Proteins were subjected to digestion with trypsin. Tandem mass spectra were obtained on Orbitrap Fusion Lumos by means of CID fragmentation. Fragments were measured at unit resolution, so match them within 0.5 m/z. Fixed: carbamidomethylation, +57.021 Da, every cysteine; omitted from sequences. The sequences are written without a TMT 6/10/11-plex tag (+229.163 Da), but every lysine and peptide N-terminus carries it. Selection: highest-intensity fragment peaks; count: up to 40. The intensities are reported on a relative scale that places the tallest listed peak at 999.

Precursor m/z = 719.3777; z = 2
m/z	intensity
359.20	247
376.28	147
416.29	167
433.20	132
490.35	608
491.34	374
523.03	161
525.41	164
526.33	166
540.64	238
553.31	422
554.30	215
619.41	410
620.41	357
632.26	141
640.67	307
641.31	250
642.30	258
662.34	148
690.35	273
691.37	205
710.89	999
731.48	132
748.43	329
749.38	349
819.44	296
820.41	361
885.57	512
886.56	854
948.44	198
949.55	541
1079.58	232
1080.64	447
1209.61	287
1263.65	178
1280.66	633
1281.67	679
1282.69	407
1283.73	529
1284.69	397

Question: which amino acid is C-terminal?
Lysine, K.

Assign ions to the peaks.
376.28 = y1, 433.20 = y2, 490.35 = y3, 619.41 = y4, 748.43 = y5, 885.57 = y6, 1079.58 = y8, 540.64 = y8^2, 359.20 = b1, 416.29 = b2, 553.31 = b3, 690.35 = b4, 819.44 = b5, 948.44 = b6, 731.48 = y5-NH3, 525.41 = a3, 662.34 = a4

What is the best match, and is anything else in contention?
EGHHEEGGK (99%)

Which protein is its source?
High mobility group nucleosome-binding domain-containing protein 5 (Hmgn5, Q9JL35), residues 336 to 344.

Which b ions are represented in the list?
b1, b2, b3, b4, b5 and b6.

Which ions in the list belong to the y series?
y1, y2, y3, y4, y5, y6 and y8.

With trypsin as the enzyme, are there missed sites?
There are none.